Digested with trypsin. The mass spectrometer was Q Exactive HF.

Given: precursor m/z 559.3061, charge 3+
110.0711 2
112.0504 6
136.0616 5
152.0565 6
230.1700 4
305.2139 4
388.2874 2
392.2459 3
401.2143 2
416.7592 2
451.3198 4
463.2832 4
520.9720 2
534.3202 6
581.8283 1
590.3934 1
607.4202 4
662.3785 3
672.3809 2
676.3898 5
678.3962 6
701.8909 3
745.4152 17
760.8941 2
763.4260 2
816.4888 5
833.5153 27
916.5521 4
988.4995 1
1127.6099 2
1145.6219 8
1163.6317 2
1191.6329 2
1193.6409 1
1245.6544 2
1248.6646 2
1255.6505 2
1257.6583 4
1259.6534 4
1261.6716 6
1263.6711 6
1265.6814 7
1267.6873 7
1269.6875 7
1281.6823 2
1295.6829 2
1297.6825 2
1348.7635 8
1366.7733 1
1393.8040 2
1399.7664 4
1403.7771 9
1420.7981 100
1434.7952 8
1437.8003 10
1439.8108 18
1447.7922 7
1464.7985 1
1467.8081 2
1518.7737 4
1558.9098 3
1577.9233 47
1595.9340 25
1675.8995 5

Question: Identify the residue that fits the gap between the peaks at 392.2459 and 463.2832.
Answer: Measured gap 71.0373 versus residue mass 71.0371: a match to alanine (A).

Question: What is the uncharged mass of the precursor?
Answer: That works out to 1674.896 Da: (m/z − 1.00728) × 3.

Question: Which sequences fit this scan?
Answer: [+304.2071]-SAAQT[+79.9663]PERK[+304.2071]
ID confidence: 0.99

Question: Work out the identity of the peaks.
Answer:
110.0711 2 none
112.0504 6 none
136.0616 5 none
152.0565 6 none
230.1700 4 none
305.2139 4 tag ion
388.2874 2 none
392.2459 3 b1
401.2143 2 none
416.7592 2 none
451.3198 4 y1
463.2832 4 b2
520.9720 2 none
534.3202 6 b3
581.8283 1 none
590.3934 1 y2-17
607.4202 4 y2
662.3785 3 b4
672.3809 2 none
676.3898 5 none
678.3962 6 none
701.8909 3 none
745.4152 17 b5-98
760.8941 2 none
763.4260 2 none
816.4888 5 y4-17
833.5153 27 y4
916.5521 4 y5-98
988.4995 1 none
1127.6099 2 b8-98
1145.6219 8 none
1163.6317 2 none
1191.6329 2 none
1193.6409 1 none
1245.6544 2 none
1248.6646 2 none
1255.6505 2 none
1257.6583 4 none
1259.6534 4 none
1261.6716 6 none
1263.6711 6 none
1265.6814 7 none
1267.6873 7 none
1269.6875 7 none
1281.6823 2 none
1295.6829 2 none
1297.6825 2 none
1348.7635 8 none
1366.7733 1 none
1393.8040 2 none
1399.7664 4 none
1403.7771 9 none
1420.7981 100 none
1434.7952 8 none
1437.8003 10 none
1439.8108 18 none
1447.7922 7 none
1464.7985 1 none
1467.8081 2 none
1518.7737 4 none
1558.9098 3 none
1577.9233 47 none
1595.9340 25 none
1675.8995 5 p

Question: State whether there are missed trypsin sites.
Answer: The sequence shows 1: after R8.

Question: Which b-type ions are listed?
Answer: b1, b2, b3 and b4.

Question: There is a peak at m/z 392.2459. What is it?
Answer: At m/z 392.2459 the ion is b1, which denotes the first residue (S), charge 1+.